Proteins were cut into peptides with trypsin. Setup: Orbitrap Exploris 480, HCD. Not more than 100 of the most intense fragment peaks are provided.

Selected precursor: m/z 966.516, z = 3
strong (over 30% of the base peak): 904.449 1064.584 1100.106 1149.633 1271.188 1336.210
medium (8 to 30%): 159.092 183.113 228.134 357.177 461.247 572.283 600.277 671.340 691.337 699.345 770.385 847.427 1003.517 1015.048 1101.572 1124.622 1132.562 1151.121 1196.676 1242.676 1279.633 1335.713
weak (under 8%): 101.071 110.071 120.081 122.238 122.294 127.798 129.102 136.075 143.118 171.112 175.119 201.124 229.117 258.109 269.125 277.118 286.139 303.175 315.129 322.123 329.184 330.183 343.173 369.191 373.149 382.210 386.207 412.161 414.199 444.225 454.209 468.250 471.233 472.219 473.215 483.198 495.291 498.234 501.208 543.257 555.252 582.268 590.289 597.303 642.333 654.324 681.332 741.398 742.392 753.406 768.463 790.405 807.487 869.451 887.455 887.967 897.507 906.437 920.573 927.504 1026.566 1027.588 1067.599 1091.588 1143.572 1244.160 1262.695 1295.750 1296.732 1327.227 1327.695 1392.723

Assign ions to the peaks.
175.119,y1 +R
461.247,y4 +SQA
590.289,y5 +E
691.337,y6 +T
790.405,y7 +V
847.427,y8 +G
904.449,y9 +G
1003.517,y10 +V
1132.562,y11 +E
1279.633,y12 +F
887.455,y17(2+)
1015.048,y19(2+) +VR
1064.584,y20(2+) +V
1100.106,y21(2+) +A
1149.633,y22(2+) +V
1242.676,y23(2+) +W
1271.188,y24(2+) +G
1335.713,y25(2+) +E
228.134,b3 +GAV
357.177,b4 +E
414.199,b5 +G
600.277,b6 +W
699.345,b7 +V
770.385,b8 +A
869.451,b9 +V
1124.622,b11 +VR
444.225,y4-17
572.283,y5-18
1091.588,y21-17(2+)
582.268,b6-18
681.332,b7-18
101.071,a2
329.184,a4
386.207,a5
742.392,a8
143.118,internal AV-28
171.112,internal AV
183.113,internal VT-18
201.124,internal VT
229.117,internal VE
269.125,internal PGN
277.118,internal FE
286.139,internal VEG
373.149,internal EGW
382.210,internal PGNI
472.219,internal VEGW
495.291,internal PGNIL
120.081,imm(F)
159.092,imm(W)
1336.210,y25(2+) M+1

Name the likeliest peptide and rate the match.
GAVEGWVAVVRPGNILFEVGGVTESQAR - almost certain

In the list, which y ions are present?
y1, y4, y5, y6, y7, y8, y9, y10, y11, y12, y17, y19, y20, y21, y22, y23, y24 and y25.